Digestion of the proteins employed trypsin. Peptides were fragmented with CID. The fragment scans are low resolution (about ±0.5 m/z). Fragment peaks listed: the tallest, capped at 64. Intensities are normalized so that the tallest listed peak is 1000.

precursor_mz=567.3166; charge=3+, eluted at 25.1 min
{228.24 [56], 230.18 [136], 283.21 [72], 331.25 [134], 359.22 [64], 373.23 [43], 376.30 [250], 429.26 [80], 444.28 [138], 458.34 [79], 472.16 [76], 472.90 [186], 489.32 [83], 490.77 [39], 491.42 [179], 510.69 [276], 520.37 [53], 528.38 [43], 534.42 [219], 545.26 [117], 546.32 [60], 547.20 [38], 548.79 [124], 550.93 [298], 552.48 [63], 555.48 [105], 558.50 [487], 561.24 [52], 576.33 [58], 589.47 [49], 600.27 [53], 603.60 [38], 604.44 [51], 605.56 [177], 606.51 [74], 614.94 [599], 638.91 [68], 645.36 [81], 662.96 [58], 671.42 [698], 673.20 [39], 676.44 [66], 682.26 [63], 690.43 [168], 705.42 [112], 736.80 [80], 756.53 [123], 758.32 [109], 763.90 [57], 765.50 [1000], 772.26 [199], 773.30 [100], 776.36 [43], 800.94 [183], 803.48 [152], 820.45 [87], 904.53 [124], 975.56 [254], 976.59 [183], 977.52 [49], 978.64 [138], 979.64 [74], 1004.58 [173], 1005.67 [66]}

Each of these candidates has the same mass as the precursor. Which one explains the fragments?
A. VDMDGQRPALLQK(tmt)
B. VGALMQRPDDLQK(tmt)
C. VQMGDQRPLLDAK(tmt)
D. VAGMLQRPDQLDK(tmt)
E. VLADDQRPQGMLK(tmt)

Answer: D
Match counts for b and y ions: 3 for A, 12 for B, 7 for C, 18 for D and 5 for E.

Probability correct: 0.99
Interpreted peaks: 765.50 y11++, 671.42 y9++, 614.94 y8++, 550.93 y7++, 376.30 y1, 472.90 y6++, 800.94 y12++, 491.42 y2, 605.56 b11++, 331.25 a4, 548.79 b10++, 756.53 b7, 736.80 y10++, 359.22 b4, 228.24 b3, 600.27 b6, 604.44 y3